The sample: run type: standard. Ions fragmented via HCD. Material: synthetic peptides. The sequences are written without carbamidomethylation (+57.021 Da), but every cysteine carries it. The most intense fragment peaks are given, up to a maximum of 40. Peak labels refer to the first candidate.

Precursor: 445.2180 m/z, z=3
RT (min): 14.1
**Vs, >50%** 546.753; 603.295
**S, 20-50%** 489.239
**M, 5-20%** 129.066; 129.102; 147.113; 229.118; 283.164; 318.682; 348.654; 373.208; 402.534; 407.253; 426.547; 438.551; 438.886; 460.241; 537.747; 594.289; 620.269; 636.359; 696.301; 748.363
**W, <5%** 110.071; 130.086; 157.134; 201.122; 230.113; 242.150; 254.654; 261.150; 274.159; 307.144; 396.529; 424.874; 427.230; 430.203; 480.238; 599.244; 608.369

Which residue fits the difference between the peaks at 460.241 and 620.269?
Measured gap 160.028 versus residue mass 160.031: a match to cysteine (C) with carbamidomethylation.

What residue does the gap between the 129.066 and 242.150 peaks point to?
A residue mass of 113.084, that of leucine or isoleucine (L/I), matches the observed gap of 113.084.

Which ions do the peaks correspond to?
y10²⁺ at 603.295 | y9²⁺ at 546.753 | y8²⁺ at 489.239 | b2 at 129.066 | y1-H2O at 129.102 | y10-H2O²⁺ at 594.289 | y9-H2O²⁺ at 537.747 | y5 at 620.269 | y1 at 147.113 | y3 at 373.208 | y6 at 748.363 | y10³⁺ at 402.534 | internal LD at 229.118 | y4 at 460.241 | y7-NH3²⁺ at 430.203 | y1-NH3 at 130.086 | internal TQ at 230.113 | b3 at 242.150 | internal LD-CO at 201.122 | y8-H2O²⁺ at 480.238

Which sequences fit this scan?
GALDTQKCSPEK
Est. probability: 0.99
Close rivals: none in contention